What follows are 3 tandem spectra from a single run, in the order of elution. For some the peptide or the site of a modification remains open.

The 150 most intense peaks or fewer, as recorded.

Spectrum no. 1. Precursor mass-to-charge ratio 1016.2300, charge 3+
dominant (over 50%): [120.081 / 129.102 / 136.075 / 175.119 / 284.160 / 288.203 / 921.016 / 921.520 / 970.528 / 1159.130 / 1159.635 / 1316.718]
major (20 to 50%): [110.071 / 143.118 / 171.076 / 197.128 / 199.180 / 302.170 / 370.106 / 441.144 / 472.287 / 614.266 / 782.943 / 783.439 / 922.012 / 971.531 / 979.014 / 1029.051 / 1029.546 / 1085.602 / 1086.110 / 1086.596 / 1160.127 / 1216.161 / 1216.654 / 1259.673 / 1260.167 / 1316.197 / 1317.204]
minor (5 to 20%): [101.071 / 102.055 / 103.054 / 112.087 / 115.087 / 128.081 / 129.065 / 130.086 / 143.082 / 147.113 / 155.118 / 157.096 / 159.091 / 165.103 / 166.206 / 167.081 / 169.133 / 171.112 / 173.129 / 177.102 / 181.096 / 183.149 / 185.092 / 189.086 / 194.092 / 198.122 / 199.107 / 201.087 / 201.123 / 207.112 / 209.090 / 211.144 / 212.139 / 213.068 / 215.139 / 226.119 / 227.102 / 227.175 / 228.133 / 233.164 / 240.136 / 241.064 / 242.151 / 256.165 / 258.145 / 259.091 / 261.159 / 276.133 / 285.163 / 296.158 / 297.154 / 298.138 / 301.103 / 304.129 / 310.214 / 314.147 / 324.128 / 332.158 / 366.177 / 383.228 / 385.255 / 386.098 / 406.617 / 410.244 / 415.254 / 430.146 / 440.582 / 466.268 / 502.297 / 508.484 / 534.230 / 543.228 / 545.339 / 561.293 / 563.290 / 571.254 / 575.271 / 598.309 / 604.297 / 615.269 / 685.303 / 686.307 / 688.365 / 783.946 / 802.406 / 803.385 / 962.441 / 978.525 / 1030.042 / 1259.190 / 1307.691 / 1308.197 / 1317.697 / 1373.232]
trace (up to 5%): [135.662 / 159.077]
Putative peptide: STLINSLFLTDLYPERVIPGAAEKIER with an M+1 precursor
Match confidence: 0.85
Next best: STLIN(+0.98)SLFLTDLYPERVIPGAAEKIER [0.05]
Modifications: none
Molecular formula: C138H225N35O42
Calculated mass: 3044.6546 Da
Matched intensity: 46%
Protein's organism: Homo sapiens
Order not shown by the fragments: S1-T2, S6-L7, L12-Y13, P14-I18, P19-E23, K24-E26
Fragment annotation, assuming the first: 284.160 b3-H2O, 120.081 imm(F), 921.016 y16++, 175.119 y1, 1159.635 y20++ isotope, 921.520 y16++ isotope, 1159.130 y20++, 136.075 imm(Y), 970.528 y9, 1086.110 y19++ isotope, 1085.602 y19++, 1316.197 y23++, 1160.127 y20++ 2nd isotope, 783.439 y14++ isotope, 971.531 y9 isotope, 302.170 b3, 782.943 y14++, 171.076 b2-H2O, 1029.546 y18++ isotope, 1029.051 y18++, 1259.190 y22++, 1308.197 y23-NH3++ isotope, 1307.691 y23-NH3++, 1030.042 y18++ 2nd isotope, 978.525 y17++, 285.163 b3-H2O isotope, 189.086 b2, 226.119 int(PGA), 545.339 y4, 102.055 imm(E), 297.154 int(PGAA), 783.946 y14++ 2nd isotope, 310.214 int(VIP), 112.087 imm(R-NH3), 415.254 b4

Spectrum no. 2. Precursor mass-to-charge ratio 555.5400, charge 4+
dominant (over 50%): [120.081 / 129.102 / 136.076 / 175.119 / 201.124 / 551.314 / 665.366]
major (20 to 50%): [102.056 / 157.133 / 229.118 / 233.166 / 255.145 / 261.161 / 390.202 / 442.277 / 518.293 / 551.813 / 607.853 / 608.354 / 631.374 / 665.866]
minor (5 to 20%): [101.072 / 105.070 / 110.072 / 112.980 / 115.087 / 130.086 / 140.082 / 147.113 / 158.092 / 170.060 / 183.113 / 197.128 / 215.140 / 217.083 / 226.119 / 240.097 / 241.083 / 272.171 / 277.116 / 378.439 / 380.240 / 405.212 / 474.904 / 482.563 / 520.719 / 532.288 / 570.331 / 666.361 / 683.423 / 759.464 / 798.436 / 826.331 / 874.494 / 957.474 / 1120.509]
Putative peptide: LFELEEQ(+0.98)DLFRDIQGLPR
Match confidence: 0.75
Next best: LFELEEQDLFRDIQGLPR with an M+1 precursor [0.25]
Protein's organism: Homo sapiens
Fragment annotation, assuming the first: 120.081 imm(F), 551.314 y9++, 175.119 y1, 201.124 int(DL-CO), 665.366 y11++, 233.166 a2, 442.277 y4, 390.202 b3, 551.813 y9++ isotope, 607.853 y10++, 608.354 y10++ isotope, 229.118 int(DL), 102.056 imm(E), 261.161 b2, 665.866 y11++ isotope, 255.145 y2-NH3, 798.436 y7, 277.116 int(FE), 272.171 y2, 101.072 imm(Q), 158.092 y1-NH3, 683.423 y6, 570.331 y5, 532.288 int(DLFR)

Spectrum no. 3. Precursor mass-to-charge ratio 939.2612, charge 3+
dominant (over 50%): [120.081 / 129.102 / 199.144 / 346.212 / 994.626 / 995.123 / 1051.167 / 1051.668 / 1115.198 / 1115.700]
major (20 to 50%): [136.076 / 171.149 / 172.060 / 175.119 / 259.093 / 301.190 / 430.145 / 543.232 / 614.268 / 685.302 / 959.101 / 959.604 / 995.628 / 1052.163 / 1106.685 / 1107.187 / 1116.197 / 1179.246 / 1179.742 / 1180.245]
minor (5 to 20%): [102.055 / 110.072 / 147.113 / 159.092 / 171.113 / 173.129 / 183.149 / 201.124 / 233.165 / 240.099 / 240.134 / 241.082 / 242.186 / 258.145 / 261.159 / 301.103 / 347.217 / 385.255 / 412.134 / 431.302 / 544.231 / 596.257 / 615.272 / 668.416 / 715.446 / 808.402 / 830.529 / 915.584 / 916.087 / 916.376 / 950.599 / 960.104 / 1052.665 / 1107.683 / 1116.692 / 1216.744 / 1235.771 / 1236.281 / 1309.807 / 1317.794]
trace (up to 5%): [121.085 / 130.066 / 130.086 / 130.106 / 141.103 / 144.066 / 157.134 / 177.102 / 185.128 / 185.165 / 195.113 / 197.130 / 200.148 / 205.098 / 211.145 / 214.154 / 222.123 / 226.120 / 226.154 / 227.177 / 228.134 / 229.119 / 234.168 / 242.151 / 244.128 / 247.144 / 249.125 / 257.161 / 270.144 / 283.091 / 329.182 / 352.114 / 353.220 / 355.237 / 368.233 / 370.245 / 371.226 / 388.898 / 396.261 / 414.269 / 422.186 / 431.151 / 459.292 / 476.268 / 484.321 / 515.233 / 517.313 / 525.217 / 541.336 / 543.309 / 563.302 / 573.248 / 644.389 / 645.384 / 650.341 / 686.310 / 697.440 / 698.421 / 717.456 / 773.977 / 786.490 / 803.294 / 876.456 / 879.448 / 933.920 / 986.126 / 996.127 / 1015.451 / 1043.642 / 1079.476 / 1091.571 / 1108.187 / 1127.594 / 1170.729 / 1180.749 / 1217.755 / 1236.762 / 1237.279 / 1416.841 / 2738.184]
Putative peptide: VVFLKQLASGLLLVTGPLVLNRVPLR
Match confidence: 0.99
Next best: none found
Modifications: none
Molecular formula: C133H231N35O31
Calculated mass: 2814.7575 Da
Matched intensity: 69%
Protein's organism: Homo sapiens
Order not shown by the fragments: V14-R22, P24-L25
Fragment annotation: 1115.700 y21++ isotope, 994.626 y19++, 120.081 imm(F), 1051.668 y20++ isotope, 995.123 y19++ isotope, 346.212 b3, 1115.198 y21++, 199.144 b2, 1051.167 y20++, 1179.742 y22++ isotope, 1116.197 y21++ 2nd isotope, 1052.163 y20++ 2nd isotope, 959.604 y18++ isotope, 1179.246 y22++, 959.101 y18++, 171.149 a2, 995.628 y19++ 2nd isotope, 1106.685 y21-NH3++, 1107.187 y21-NH3++ isotope, 1180.245 y22++ 2nd isotope, 175.119 y1, 715.446 b6, 960.104 y18++ 2nd isotope, 201.124 int(VT), 915.584 y17++, 916.087 y17++ isotope, 233.165 int(FL-CO), 830.529 y15++, 1116.692 y21++ 3rd isotope, 1107.683 y21-NH3++ 2nd isotope, 240.134 int(SGL-H2O), 242.186 int(LK), 385.255 y3, 1236.281 y23++ isotope, 258.145 int(SGL), 1216.744 y11-NH3, 1317.794 y12-NH3, 347.217 b3 isotope, 1052.665 y20++ 3rd isotope, 431.302 a4, 261.159 int(FL), 950.599 y18-NH3++, 183.149 int(PL-CO), 1235.771 y23++, 173.129 int(VT-CO), 171.113 int(GL), 996.127 y19++ 3rd isotope, 484.321 y4, 1180.749 y22++ 3rd isotope, 197.130 int(VP), 697.440 b6-H2O, 371.226 int(SGLL), 121.085 imm(F) isotope, 200.148 b2 isotope, 717.456 y13++, 247.144 int(VF), 1416.841 y13-NH3, 1217.755 y11-NH3 isotope, 211.145 int(PL), 986.126 y19-NH3++, 773.977 y14++, 459.292 b4, 257.161 int(KQ), 329.182 int(LASG), 1170.729 y22-NH3++, 1043.642 b10, 368.233 y3-NH3, 234.168 int(FL-CO) isotope, 1108.187 y21-NH3++ 3rd isotope, 517.313 int(FLKQ), 698.421 b6-NH3, 242.151 int(QL), 228.134 int(LN), 157.134 int(LA-CO), 370.245 int(LKQ), 214.154 int(QL-CO), 185.128 int(LA), 227.177 int(LL)

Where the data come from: The specimen is from Homo sapiens. Interleukin 1-beta stimulated fibroblasts fractionated into nuclear proteins; bottom-up digestion, data-dependent LC-MS/MS on a Q Exactive Orbitrap, MaxQuant label-free quantification. The sample: material: fibroblast cells; treatment: interleukin 1-beta; extract: nuclear protein fraction; method: data-dependent LC-MS/MS, Q Exactive, label-free. The enzyme used for digestion was trypsin. Tandem mass spectra were obtained by HCD.